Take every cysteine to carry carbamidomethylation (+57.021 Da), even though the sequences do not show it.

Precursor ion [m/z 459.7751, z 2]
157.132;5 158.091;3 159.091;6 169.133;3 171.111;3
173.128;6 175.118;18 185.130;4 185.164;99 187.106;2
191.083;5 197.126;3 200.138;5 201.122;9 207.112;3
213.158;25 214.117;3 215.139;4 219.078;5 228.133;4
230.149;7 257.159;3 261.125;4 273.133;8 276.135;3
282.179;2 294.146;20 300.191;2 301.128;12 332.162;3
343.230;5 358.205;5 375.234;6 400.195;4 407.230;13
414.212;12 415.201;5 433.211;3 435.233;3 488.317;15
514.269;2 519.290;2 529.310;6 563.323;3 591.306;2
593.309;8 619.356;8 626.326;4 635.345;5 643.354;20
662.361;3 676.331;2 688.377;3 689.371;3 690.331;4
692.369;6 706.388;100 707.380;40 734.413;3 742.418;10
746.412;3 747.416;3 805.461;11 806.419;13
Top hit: LVSMLTVR 99%
Theoretical neutral mass: 917.5368 Da
Intensity explained: 56%
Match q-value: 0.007
Observed mass: 917.536 Da
Peak identities: 175.118 [y1] | 375.234 [y3] | 488.317 [y4] | 619.356 [y5] | 706.388 [y6] | 805.461 [y7] | 213.158 [b2] | 300.191 [b3] | 158.091 [y1-NH3] | 257.159 [y2-NH3] | 358.205 [y3-NH3] | 688.377 [y6-H2O] | 282.179 [b3-H2O] | 185.164 [a2] | 173.128 [internal TV-CO] | 187.106 [internal VS] | 191.083 [internal SM-CO] | 197.126 [internal LT-H2O] | 201.122 [internal TV] | 215.139 [internal LT] | 219.078 [internal SM] | 332.162 [internal SML] | 433.211 [internal SMLT]

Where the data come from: Proteolysis: trypsin. Setup: Q Exactive, HCD.